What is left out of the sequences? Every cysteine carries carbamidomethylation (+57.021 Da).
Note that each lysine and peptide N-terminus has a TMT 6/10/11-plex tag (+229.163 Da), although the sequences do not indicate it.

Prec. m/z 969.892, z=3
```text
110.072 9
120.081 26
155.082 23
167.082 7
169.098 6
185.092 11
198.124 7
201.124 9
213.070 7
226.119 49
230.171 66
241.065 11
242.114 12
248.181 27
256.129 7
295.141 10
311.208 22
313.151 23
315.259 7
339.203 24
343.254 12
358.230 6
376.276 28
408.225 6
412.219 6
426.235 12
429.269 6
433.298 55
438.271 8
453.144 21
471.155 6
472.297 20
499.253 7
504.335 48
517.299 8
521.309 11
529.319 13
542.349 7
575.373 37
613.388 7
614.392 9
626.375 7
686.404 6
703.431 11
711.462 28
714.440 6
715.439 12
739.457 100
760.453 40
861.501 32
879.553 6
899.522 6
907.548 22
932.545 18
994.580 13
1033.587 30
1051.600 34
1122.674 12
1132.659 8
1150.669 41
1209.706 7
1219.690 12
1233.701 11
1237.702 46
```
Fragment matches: 739.457 -> b5, 230.171 -> cleaved tag, 433.298 -> y2, 226.119 -> internal PGA, 504.335 -> y3, 1237.702 -> b11, 1150.669 -> b10, 760.453 -> y6, 575.373 -> y4, 1051.600 -> b9, 861.501 -> y7, 1033.587 -> y9, 376.276 -> y1, 711.462 -> a5, 339.203 -> internal PGAI, 155.082 -> internal GP, 313.151 -> internal PASG, 907.548 -> b7, 472.297 -> b2, 932.545 -> y8, 529.319 -> b3, 994.580 -> b8, 242.114 -> internal SPG, 1219.690 -> b11-H2O, 1122.674 -> a10, 343.254 -> b1, 1233.701 -> y11, 185.092 -> internal SP, 703.431 -> y5, 201.124 -> internal VT, 438.271 -> internal PGAIV, 1132.659 -> y10, 517.299 -> y9^2+, 1209.706 -> a11, 499.253 -> internal PASGVS, 626.375 -> b4, 315.259 -> a1, 256.129 -> internal PAS, 167.082 -> internal SP-H2O, 686.404 -> y5-NH3, 412.219 -> internal PASGV, 879.553 -> a7, 169.098 -> internal PA
Putative peptide: LEGPLPASGVSPGAIVTVTATGQAAGK
Estimated probability: 99%
Chemical formula: C123[13C]8H221N31[15N]2O40; Calculated monoisotopic mass: 2906.6483 Da; Share of listed intensity explained: 80%; Cleavages seen: 21 of 26; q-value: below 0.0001; Protein match: Iron-sulfur cluster assembly factor IBA57, mitochondrial (Iba57, Q8CAK1); Protein positions: 285-311; Organism: Mus musculus; Observed mass: 2906.654 Da; Residues whose order the peaks leave open: P6-A7, P12-V16

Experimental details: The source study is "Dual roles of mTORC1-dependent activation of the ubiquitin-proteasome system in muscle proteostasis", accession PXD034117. This one is from Mus musculus. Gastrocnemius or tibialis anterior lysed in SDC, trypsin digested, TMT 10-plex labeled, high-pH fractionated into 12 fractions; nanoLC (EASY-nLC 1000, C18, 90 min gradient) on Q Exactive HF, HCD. Conditions of this sample: material: skeletal muscle. Enzymatic digestion was performed using trypsin. MS used: Q Exactive HF.